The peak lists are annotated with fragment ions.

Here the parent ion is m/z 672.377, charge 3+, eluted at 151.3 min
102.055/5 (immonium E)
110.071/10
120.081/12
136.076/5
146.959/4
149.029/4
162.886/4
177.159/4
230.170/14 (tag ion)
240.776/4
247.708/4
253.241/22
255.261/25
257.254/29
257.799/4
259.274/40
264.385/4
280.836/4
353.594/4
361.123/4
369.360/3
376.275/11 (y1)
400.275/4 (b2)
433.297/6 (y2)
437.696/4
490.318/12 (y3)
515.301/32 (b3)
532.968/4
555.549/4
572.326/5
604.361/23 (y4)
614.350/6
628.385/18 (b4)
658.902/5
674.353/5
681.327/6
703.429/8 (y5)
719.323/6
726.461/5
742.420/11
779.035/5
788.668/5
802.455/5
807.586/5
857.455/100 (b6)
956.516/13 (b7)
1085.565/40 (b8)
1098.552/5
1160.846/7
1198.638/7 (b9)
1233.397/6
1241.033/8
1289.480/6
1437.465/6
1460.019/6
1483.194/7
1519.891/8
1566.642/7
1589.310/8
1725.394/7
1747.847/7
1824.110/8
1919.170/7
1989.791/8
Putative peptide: [TMT6plex]-GIDINDVEINVNGGK[TMT6plex] (very strong)
Modifications: a TMT 6/10/11-plex tag on the N-terminus and a TMT 6/10/11-plex tag on K15 | Theoretical neutral mass: 2014.1101 Da | Share of listed intensity explained: 43% | Bonds covered: 12 of 14 | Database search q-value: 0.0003 | Protein match: Amino acid transporter (MGAL_10B071630, A0A8B6D7L2) | Location: 312-326 | Protein's organism: Mytilus galloprovincialis | Order taken from the database: G1-I2, N5-D6

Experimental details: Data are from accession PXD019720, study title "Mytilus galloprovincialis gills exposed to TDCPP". Source organism: Mytilus galloprovincialis. Experimental condition: run type: fraction series; material: gills; mixed conditions: control, solvent control (acetone) and TDCPP 10 µg/L at 7 and 28 days; extract: high pH reversed-phase peptide fraction; fraction: fraction 4. Enzymatic digestion was performed using trypsin. Acquired on LTQ Orbitrap Elite.